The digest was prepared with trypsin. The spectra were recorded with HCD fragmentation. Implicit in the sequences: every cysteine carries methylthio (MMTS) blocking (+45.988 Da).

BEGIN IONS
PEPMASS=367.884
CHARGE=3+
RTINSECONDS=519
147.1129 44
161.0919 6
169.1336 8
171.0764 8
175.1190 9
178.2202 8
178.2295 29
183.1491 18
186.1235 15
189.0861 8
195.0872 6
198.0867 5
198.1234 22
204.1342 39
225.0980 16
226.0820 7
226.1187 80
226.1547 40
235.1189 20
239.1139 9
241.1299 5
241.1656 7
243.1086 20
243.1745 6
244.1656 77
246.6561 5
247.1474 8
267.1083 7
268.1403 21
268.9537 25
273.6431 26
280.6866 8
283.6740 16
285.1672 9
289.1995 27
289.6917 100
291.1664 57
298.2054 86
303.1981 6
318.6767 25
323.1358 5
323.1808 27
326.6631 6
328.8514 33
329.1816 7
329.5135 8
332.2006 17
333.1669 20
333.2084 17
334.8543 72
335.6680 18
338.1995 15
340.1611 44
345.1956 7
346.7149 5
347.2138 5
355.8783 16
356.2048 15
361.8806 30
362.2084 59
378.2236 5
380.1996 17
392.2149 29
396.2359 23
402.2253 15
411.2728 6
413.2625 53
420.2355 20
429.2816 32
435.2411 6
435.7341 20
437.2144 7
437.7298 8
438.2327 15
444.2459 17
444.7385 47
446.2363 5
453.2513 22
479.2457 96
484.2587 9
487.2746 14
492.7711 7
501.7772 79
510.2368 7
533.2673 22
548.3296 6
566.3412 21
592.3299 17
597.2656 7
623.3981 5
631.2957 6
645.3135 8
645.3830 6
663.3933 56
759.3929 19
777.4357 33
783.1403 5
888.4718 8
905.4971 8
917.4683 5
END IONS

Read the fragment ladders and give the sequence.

Since the precursor at m/z 367.884 has charge 3+, its neutral mass is 1100.630 Da.

Stepping through the y ions from the C-terminus, beginning from water plus a proton (19.018):
y1 147.1129: +128.0951 = K
y2 204.1342: +57.0213 = G
y3 291.1664: +87.0322 = S
y4 392.2149: +101.0485 = T
y5 479.2457: +87.0308 = S
y6 592.3299: +113.0842 = L/I
Gap between the last y ion and the whole peptide (MH+): 509.31 = residues left unassigned

b ladder (N-terminus first), start = proton (1.007):
b2 285.1672: +284.1599 = tentatively Q + R, order unknown
b3 413.2625: +128.0953 = K
b5 623.3981: +210.1356 = tentatively L/I + P, order unknown

Across the two ladders, b 413.2625 to the complement of y 592.3299: 97.05 = P

Result: [gap 284.1599]KPLSTSGK, incomplete where a mass is shown. L = Leu or Ile.

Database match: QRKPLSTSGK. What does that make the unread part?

Gap 284.1599 -> QR (284.160)
The peptide's calculated mass is 1100.630 Da.

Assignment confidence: 99%
Annotated peaks: 147.11 y1, 204.13 y2, 291.17 y3, 392.21 y4, 479.25 y5, 592.33 y6, 345.20 y7++, 285.17 b2, 413.26 b3, 623.40 b5, 186.12 y2-H2O, 268.14 b2-NH3, 396.24 b3-NH3, 246.66 b4-H2O++, 247.15 b4-NH3++, 303.20 b5-H2O++, 346.71 b6-H2O++, 361.88 p-H2O+++, 362.21 p-NH3+++
Probably co-isolated: VPQNPHGKPK, 3+, precursor 367.88. Ions: 244.17 y2, 429.28 y4, 566.34 y5, 663.39 y6, 777.44 y7, 905.50 y8